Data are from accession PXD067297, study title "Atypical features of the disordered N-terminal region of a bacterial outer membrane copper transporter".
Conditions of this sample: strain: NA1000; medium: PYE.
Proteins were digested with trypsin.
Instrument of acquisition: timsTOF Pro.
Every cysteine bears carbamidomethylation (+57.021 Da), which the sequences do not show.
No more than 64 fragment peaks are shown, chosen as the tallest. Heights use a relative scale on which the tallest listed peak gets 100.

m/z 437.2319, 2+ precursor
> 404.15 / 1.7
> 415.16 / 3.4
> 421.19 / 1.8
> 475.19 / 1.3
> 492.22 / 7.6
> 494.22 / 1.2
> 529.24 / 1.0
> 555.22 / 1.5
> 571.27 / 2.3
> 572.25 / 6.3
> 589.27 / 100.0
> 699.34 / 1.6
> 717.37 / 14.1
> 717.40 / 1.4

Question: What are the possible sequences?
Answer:
#1 GVKPAMDR, 0.99

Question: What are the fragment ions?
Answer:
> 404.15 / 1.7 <y3-NH3>
> 415.16 / 3.4 <internal PAMD>
> 421.19 / 1.8 <y3>
> 475.19 / 1.3 <y4-NH3>
> 492.22 / 7.6 <y4>
> 494.22 / 1.2 <unknown>
> 529.24 / 1.0 <unknown>
> 555.22 / 1.5 <unknown>
> 571.27 / 2.3 <y5-H2O>
> 572.25 / 6.3 <y5-NH3>
> 589.27 / 100.0 <y5>
> 699.34 / 1.6 <b7>
> 717.37 / 14.1 <y6>
> 717.40 / 1.4 <unknown>